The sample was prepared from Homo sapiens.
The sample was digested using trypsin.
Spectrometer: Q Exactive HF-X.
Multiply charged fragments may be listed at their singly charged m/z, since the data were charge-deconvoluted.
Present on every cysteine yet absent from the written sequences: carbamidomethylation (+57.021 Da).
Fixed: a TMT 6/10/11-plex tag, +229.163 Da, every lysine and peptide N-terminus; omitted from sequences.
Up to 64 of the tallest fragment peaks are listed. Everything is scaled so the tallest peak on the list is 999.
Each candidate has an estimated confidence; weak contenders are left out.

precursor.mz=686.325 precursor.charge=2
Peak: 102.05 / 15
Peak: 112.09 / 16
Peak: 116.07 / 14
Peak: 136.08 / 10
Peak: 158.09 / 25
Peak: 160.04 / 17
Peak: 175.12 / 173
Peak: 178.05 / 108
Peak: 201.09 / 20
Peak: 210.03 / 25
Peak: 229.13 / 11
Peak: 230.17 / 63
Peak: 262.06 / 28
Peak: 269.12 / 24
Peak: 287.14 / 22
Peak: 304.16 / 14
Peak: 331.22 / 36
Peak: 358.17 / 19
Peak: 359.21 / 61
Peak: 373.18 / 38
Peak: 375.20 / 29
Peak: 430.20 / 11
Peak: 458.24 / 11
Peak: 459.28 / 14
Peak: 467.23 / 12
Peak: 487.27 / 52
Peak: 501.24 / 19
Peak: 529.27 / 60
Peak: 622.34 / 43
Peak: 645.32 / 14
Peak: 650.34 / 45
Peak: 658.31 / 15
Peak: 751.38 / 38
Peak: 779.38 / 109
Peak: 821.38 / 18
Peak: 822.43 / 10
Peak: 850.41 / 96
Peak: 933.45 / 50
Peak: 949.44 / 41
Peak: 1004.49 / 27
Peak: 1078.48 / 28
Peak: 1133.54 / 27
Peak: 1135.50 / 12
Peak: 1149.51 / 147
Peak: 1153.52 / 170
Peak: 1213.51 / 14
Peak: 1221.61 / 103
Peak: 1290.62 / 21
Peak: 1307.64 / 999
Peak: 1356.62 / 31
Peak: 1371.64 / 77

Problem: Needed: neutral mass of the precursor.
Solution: In daltons, 1370.635, from (m/z − 1.00728) × 2.

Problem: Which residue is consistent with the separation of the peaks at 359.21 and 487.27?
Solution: The residue mass of glutamine (Q) is 128.06, which matches the gap of 128.06.

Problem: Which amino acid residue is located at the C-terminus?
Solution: Arginine [R].

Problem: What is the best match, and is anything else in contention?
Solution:
1) EQYEAM[Oxidation]AER (very high)

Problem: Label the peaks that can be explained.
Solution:
- 102.05: E immonium
- 112.09: R-17 immonium
- 136.08: Y immonium
- 158.09: y1-17
- 175.12: y1
- 230.17: tag ion
- 287.14: y2-17
- 304.16: y2
- 331.22: a1
- 358.17: y3-17
- 359.21: b1
- 375.20: y3
- 458.24: y4-64
- 459.28: a2
- 487.27: b2
- 529.27: y5-64
- 622.34: a3
- 650.34: b3
- 658.31: y6-64
- 751.38: a4
- 779.38: b4
- 821.38: y7-64
- 850.41: b5
- 933.45: b6-64
- 949.44: y8-64
- 1004.49: b7-64
- 1133.54: b8-64
- 1371.64: prec

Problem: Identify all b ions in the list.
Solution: b1, b2, b3, b4 and b5.